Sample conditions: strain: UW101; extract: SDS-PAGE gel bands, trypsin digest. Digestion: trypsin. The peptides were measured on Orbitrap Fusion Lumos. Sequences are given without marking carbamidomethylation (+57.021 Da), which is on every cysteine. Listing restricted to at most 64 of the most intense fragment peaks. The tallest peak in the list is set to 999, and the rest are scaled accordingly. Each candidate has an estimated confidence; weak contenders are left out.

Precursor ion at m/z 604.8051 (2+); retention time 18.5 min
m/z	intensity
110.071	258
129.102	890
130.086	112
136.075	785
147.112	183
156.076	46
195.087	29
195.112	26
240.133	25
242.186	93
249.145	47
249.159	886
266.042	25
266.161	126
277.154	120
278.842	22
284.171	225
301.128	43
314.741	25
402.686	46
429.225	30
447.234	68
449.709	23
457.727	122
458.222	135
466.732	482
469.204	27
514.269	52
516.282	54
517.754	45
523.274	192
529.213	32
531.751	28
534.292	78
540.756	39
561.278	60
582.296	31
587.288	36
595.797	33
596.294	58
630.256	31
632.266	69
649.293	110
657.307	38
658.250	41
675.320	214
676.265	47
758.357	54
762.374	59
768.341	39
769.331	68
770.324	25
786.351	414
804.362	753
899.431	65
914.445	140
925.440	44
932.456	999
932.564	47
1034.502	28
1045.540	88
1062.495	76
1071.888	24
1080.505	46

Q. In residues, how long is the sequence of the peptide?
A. 9 amino acid residues.

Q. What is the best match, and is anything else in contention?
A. YLKENNYHK (confident, 99%)

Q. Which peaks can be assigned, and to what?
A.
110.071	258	immonium H
129.102	890	y1-H2O
130.086	112	y1-NH3
136.075	785	immonium Y
147.112	183	y1
156.076	46	unassigned
195.087	29	unassigned
195.112	26	unassigned
240.133	25	unassigned
242.186	93	int. LK
249.145	47	unassigned
249.159	886	a2
266.042	25	unassigned
266.161	126	y2-H2O
277.154	120	b2
278.842	22	unassigned
284.171	225	y2
301.128	43	int. YH
314.741	25	unassigned
402.686	46	y6^2
429.225	30	y3-H2O
447.234	68	y3
449.709	23	unassigned
457.727	122	y7-H2O^2
458.222	135	y7-NH3^2
466.732	482	y7^2
469.204	27	unassigned
514.269	52	y8-H2O^2
516.282	54	b4-H2O
517.754	45	unassigned
523.274	192	y8^2
529.213	32	int. NNYH
531.751	28	b8^2
534.292	78	b4
540.756	39	unassigned
561.278	60	y4
582.296	31	unassigned
587.288	36	unassigned
595.797	33	prec-H2O^2
596.294	58	prec-NH3^2
630.256	31	unassigned
632.266	69	unassigned
649.293	110	unassigned
657.307	38	unassigned
658.250	41	unassigned
675.320	214	y5
676.265	47	unassigned
758.357	54	unassigned
762.374	59	b6
768.341	39	unassigned
769.331	68	unassigned
770.324	25	unassigned
786.351	414	y6-H2O
804.362	753	y6
899.431	65	unassigned
914.445	140	y7-H2O
925.440	44	b7
932.456	999	y7
932.564	47	unassigned
1034.502	28	a8
1045.540	88	y8
1062.495	76	b8
1071.888	24	unassigned
1080.505	46	unassigned

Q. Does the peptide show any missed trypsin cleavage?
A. 1 missed, following K3.

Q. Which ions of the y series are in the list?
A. y1, y2, y3, y4, y5, y6, y7 and y8.

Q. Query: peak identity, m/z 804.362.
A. m/z 804.362 = y6; the last 6 residues (ENNYHK), charge 1+.

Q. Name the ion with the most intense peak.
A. Assignment for m/z 932.456: y7, i.e. the last 7 residues (KENNYHK), charge 1+.